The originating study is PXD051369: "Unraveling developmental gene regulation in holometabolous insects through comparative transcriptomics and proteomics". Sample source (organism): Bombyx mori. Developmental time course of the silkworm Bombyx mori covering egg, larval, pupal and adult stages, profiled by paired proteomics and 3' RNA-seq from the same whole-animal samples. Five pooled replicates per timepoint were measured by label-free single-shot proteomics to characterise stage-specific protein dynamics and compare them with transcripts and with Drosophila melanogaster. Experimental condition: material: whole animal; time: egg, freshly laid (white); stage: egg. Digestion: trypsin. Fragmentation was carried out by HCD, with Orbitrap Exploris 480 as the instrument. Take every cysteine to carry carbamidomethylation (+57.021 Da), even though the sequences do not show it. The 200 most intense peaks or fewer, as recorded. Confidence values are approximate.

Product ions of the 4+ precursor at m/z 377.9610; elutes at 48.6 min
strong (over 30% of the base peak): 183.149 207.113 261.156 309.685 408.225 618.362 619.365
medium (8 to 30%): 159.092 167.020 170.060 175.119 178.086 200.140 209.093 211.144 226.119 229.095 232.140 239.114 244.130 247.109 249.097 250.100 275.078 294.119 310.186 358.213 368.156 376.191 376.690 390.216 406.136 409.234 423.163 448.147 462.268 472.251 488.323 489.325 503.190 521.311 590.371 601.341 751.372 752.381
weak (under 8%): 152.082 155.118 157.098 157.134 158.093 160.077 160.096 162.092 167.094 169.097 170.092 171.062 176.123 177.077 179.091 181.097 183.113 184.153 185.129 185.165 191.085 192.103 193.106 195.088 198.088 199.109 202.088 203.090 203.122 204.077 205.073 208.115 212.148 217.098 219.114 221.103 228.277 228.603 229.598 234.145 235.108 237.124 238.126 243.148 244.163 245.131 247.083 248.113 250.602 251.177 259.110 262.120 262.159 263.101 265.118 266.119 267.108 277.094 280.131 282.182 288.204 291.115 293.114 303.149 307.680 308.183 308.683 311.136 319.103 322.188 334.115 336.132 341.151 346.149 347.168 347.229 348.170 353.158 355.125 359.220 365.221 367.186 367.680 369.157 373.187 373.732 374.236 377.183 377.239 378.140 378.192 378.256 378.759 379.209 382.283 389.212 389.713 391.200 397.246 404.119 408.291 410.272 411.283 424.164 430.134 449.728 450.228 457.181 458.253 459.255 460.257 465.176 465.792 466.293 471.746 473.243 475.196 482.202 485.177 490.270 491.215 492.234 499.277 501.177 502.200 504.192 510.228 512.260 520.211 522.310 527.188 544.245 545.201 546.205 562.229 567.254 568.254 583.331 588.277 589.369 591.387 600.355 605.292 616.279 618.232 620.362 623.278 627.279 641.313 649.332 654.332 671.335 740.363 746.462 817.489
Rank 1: NTHEPLAKPIFNK
Posterior probability: 99%
Alternative assignments: none
Mods: none
Monoisotopic mass: 1507.8147 Da
Error: +0.1 ppm
Bonds covered: 9 of 12
Protein match: Serine protease nudel (692672, A0A8R2C6P3)
Residues: 1989-2001
Taxon: Bombyx mori
Order not shown by the fragments: N1-H3, N12-K13
Peak identities:
y2 261.156
y3 408.225
y4 521.311
y5 618.362
y5(2+) 309.685
y6 746.462
y6(2+) 373.732
y7 817.489
y8(2+) 465.792
b3 353.158
b4 482.202
y2-18 243.148
y2-17 244.130
y3-18 390.216
y3-17 391.200
y5-17 601.341
y6-17(2+) 365.221
b2-18 198.088
b3-17 336.132
b4-17 465.176
b5-17 562.229
b7-18(2+) 373.187
int PLA 282.182
int PIF 358.213
int THE 368.156
y2-17 iso1 245.131
y2 iso1 262.159
y5(2+) iso1 310.186
int THE iso1 369.157
y6(2+) iso1 374.236
y8(2+) iso1 466.293
y4 iso1 522.310
y5 iso1 619.365